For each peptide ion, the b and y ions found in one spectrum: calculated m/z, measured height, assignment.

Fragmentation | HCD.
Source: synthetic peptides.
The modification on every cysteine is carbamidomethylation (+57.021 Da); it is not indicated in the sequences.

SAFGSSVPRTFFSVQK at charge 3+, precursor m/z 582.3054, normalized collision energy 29
Ion at 147.113, int. 7.0 <y1>
Ion at 159.076, int. 19.0 <b2>
Ion at 275.171, int. 6.0 <y2>
Ion at 306.145, int. 3.0 <b3>
Ion at 363.166, int. 1.0 <b4>
Ion at 374.240, int. 1.0 <y3>
Ion at 461.272, int. 2.0 <y4>
Ion at 555.309, int. 12.0 <y9++>
Ion at 604.843, int. 5.0 <y10++>
Ion at 608.340, int. 1.0 <y5>
Ion at 648.359, int. 14.0 <y11++>
Ion at 686.338, int. 3.0 <b13++>
Ion at 691.875, int. 29.0 <y12++>
Ion at 720.386, int. 100.0 <y13++>
Ion at 793.920, int. 85.0 <y14++>
Ion at 829.438, int. 3.0 <y15++>
Ion at 1109.610, int. 4.0 <y9>

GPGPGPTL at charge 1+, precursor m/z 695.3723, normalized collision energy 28
Ion at 155.081, int. 8.0 <b2>
Ion at 212.103, int. 5.0 <b3>
Ion at 233.150, int. 1.0 <y2>
Ion at 309.156, int. 10.0 <b4>
Ion at 330.202, int. 25.0 <y3>
Ion at 366.177, int. 32.0 <b5>
Ion at 387.224, int. 8.0 <y4>
Ion at 463.230, int. 2.0 <b6>
Ion at 484.277, int. 100.0 <y5>
Ion at 541.298, int. 44.0 <y6>
Ion at 564.278, int. 18.0 <b7>
Ion at 638.351, int. 17.0 <y7>

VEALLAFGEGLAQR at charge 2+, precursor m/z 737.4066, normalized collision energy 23
Ion at 175.119, int. 7.0 <y1>
Ion at 229.118, int. 16.0 <b2>
Ion at 300.155, int. 36.0 <b3>
Ion at 303.178, int. 9.0 <y2>
Ion at 374.215, int. 22.0 <y3>
Ion at 413.239, int. 37.0 <b4>
Ion at 487.299, int. 7.0 <y4>
Ion at 526.324, int. 33.0 <b5>
Ion at 531.291, int. 4.0 <y10++>
Ion at 544.320, int. 25.0 <y5>
Ion at 587.833, int. 5.0 <y11++>
Ion at 597.361, int. 36.0 <b6>
Ion at 623.351, int. 11.0 <y12++>
Ion at 673.363, int. 16.0 <y6>
Ion at 687.872, int. 2.0 <y13++>
Ion at 730.384, int. 86.0 <y7>
Ion at 744.429, int. 26.0 <b7>
Ion at 801.451, int. 7.0 <b8>
Ion at 877.453, int. 92.0 <y8>
Ion at 930.493, int. 9.0 <b9>
Ion at 948.490, int. 100.0 <y9>
Ion at 987.515, int. 5.0 <b10>
Ion at 1061.574, int. 49.0 <y10>
Ion at 1100.599, int. 7.0 <b11>
Ion at 1171.636, int. 4.0 <b12>
Ion at 1174.658, int. 9.0 <y11>
Ion at 1245.695, int. 11.0 <y12>
Ion at 1299.694, int. 3.0 <b13>

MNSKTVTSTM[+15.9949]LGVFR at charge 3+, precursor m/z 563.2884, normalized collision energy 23
Ion at 175.119, int. 4.0 <y1>
Ion at 246.091, int. 12.0 <b2>
Ion at 296.184, int. 4.0 <y5++>
Ion at 322.187, int. 11.0 <y2>
Ion at 333.123, int. 2.0 <b3>
Ion at 369.702, int. 16.0 <y6++>
Ion at 381.694, int. 5.0 <b7++>
Ion at 420.226, int. 19.0 <y7++>
Ion at 421.256, int. 11.0 <y3>
Ion at 425.210, int. 3.0 <b8++>
Ion at 463.742, int. 6.0 <y8++>
Ion at 475.734, int. 7.0 <b9++>
Ion at 478.277, int. 100.0 <y4>
Ion at 514.266, int. 5.0 <y9++>
Ion at 549.252, int. 18.0 <b10++>
Ion at 562.265, int. 3.0 <b5>
Ion at 563.800, int. 55.0 <y10++>
Ion at 591.361, int. 70.0 <y5>
Ion at 605.794, int. 8.0 <b11++>
Ion at 634.305, int. 4.0 <b12++>
Ion at 661.334, int. 8.0 <b6>
Ion at 678.371, int. 1.0 <y12++>
Ion at 721.887, int. 20.0 <y13++>
Ion at 738.397, int. 30.0 <y6>
Ion at 762.381, int. 15.0 <b7>
Ion at 778.909, int. 33.0 <y14++>
Ion at 839.444, int. 8.0 <y7>
Ion at 849.413, int. 9.0 <b8>
Ion at 926.476, int. 7.0 <y8>
Ion at 950.461, int. 8.0 <b9>
Ion at 1027.524, int. 3.0 <y9>
Ion at 1097.497, int. 8.0 <b10>
Ion at 1227.640, int. 1.0 <y11>

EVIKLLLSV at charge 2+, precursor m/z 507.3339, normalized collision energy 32
Ion at 118.086, int. 37.0 <y1>
Ion at 205.118, int. 100.0 <y2>
Ion at 229.118, int. 13.0 <b2>
Ion at 318.202, int. 5.0 <y3>
Ion at 342.202, int. 5.0 <b3>
Ion at 470.297, int. 11.0 <b4>
Ion at 544.370, int. 4.0 <y5>
Ion at 583.381, int. 20.0 <b5>
Ion at 696.465, int. 26.0 <b6>
Ion at 785.549, int. 12.0 <y7>
Ion at 809.549, int. 12.0 <b7>
Ion at 896.582, int. 4.0 <b8>

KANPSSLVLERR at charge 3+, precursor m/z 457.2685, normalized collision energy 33
Ion at 166.114, int. 10.0 <y2++>
Ion at 175.119, int. 16.0 <y1>
Ion at 200.139, int. 4.0 <b2>
Ion at 287.177, int. 2.0 <y4++>
Ion at 314.182, int. 3.0 <b3>
Ion at 331.220, int. 11.0 <y2>
Ion at 336.711, int. 3.0 <y5++>
Ion at 393.253, int. 1.0 <y6++>
Ion at 436.769, int. 3.0 <y7++>
Ion at 460.263, int. 2.0 <y3>
Ion at 480.285, int. 6.0 <y8++>
Ion at 520.293, int. 10.0 <b10++>
Ion at 528.812, int. 82.0 <y9++>
Ion at 573.347, int. 5.0 <y4>
Ion at 585.299, int. 2.0 <b6>
Ion at 585.833, int. 63.0 <y10++>
Ion at 598.343, int. 2.0 <b11++>
Ion at 621.352, int. 100.0 <y11++>
Ion at 672.415, int. 2.0 <y5>
Ion at 698.383, int. 3.0 <b7>
Ion at 872.531, int. 2.0 <y7>
Ion at 959.563, int. 1.0 <y8>
Ion at 1039.578, int. 3.0 <b10>

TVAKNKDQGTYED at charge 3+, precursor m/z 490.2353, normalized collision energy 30
Ion at 134.045, int. 100.0 <y1>
Ion at 201.123, int. 51.0 <b2>
Ion at 263.087, int. 3.0 <y2>
Ion at 272.160, int. 7.0 <b3>
Ion at 471.754, int. 2.0 <b9++>
Ion at 514.298, int. 3.0 <b5>
Ion at 522.278, int. 7.0 <b10++>
Ion at 603.809, int. 13.0 <b11++>
Ion at 634.791, int. 8.0 <y11++>
Ion at 668.331, int. 10.0 <b12++>
Ion at 757.420, int. 2.0 <b7>
Ion at 885.479, int. 2.0 <b8>
Ion at 942.500, int. 2.0 <b9>
Ion at 1043.548, int. 2.0 <b10>

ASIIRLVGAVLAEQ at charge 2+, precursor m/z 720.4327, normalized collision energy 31
Ion at 147.076, int. 93.0 <y1>
Ion at 276.119, int. 28.0 <y2>
Ion at 347.156, int. 24.0 <y3>
Ion at 441.282, int. 11.0 <b9++>
Ion at 460.240, int. 22.0 <y4>
Ion at 490.816, int. 19.0 <b10++>
Ion at 547.358, int. 13.0 <b11++>
Ion at 654.430, int. 5.0 <b6>
Ion at 753.498, int. 22.0 <b7>
Ion at 810.520, int. 6.0 <b8>
Ion at 881.557, int. 41.0 <b9>
Ion at 980.625, int. 100.0 <b10>
Ion at 1093.709, int. 60.0 <b11>
Ion at 1164.746, int. 60.0 <b12>
Ion at 1293.789, int. 42.0 <b13>

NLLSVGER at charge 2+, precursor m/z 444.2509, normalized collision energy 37
Ion at 175.119, int. 54.0 <y1>
Ion at 228.134, int. 28.0 <b2>
Ion at 304.162, int. 3.0 <y2>
Ion at 341.218, int. 12.0 <b3>
Ion at 361.183, int. 20.0 <y3>
Ion at 460.251, int. 19.0 <y4>
Ion at 547.283, int. 100.0 <y5>
Ion at 660.367, int. 100.0 <y6>
Ion at 773.452, int. 2.0 <y7>

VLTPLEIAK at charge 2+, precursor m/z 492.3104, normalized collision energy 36
Ion at 147.113, int. 38.0 <y1>
Ion at 213.160, int. 100.0 <b2>
Ion at 218.150, int. 36.0 <y2>
Ion at 314.207, int. 15.0 <b3>
Ion at 331.234, int. 42.0 <y3>
Ion at 335.710, int. 48.0 <y6++>
Ion at 386.234, int. 4.0 <y7++>
Ion at 460.277, int. 27.0 <y4>
Ion at 573.361, int. 36.0 <y5>
Ion at 670.413, int. 80.0 <y6>
Ion at 771.461, int. 52.0 <y7>
Ion at 884.545, int. 4.0 <y8>